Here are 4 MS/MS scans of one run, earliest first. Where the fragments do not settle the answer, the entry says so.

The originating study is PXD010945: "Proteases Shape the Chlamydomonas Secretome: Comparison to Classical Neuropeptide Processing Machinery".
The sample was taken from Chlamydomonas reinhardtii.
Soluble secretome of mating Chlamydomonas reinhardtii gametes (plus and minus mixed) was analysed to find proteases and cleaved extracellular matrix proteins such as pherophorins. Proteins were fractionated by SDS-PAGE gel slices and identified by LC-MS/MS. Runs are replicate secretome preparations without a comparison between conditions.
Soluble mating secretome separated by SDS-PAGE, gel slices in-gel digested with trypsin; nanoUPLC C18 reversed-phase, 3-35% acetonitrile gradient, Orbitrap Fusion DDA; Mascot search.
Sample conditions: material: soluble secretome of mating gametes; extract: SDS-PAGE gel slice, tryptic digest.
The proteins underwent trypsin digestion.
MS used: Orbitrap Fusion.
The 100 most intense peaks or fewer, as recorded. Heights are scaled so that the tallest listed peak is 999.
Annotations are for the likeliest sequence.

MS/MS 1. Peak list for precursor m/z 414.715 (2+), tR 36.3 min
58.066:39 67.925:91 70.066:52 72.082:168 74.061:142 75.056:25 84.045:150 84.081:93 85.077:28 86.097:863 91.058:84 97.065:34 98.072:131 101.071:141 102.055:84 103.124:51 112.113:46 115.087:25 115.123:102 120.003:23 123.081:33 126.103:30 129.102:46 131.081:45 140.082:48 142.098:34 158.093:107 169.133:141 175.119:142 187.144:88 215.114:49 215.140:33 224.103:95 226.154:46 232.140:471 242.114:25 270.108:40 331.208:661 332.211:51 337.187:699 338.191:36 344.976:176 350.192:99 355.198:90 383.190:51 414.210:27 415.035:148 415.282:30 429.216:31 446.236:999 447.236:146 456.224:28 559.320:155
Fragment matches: -
Rank 1: unidentified

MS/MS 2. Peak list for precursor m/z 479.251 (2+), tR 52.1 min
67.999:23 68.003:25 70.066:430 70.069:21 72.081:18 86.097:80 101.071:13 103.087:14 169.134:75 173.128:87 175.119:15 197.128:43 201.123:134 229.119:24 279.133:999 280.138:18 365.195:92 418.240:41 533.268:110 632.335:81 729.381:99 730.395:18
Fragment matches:
ion	m/z
P immonium	70.066
V immonium	72.081
L/I immonium	86.097
internal PV-CO	169.134
y1	175.119
internal PV	197.128
a2	201.123
b2	229.119
y7++	365.195
y4	418.240
y5	533.268
y6	632.335
y7	729.381
Rank 1: DLPVDSGVR
Conf.: 0.80

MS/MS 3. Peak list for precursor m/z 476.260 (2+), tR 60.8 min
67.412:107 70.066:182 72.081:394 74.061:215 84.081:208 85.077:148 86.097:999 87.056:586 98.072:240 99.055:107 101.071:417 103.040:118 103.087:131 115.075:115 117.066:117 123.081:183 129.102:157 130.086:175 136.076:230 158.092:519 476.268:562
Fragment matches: -
Rank 1: not identified

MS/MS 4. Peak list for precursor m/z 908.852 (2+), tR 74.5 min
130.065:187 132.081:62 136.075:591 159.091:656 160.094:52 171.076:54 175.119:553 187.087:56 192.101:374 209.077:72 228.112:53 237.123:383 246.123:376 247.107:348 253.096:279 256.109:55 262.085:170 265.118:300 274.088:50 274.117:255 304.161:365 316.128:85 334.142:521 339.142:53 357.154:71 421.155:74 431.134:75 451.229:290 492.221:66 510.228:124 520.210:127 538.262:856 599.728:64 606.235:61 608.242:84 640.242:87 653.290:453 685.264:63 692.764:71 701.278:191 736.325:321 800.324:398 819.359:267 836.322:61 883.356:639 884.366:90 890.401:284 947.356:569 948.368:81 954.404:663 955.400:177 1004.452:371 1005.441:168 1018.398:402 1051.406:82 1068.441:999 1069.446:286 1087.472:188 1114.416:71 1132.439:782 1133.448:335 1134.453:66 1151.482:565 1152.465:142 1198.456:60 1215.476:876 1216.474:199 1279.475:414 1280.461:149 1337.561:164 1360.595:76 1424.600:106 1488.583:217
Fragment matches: -
Rank 1: not identified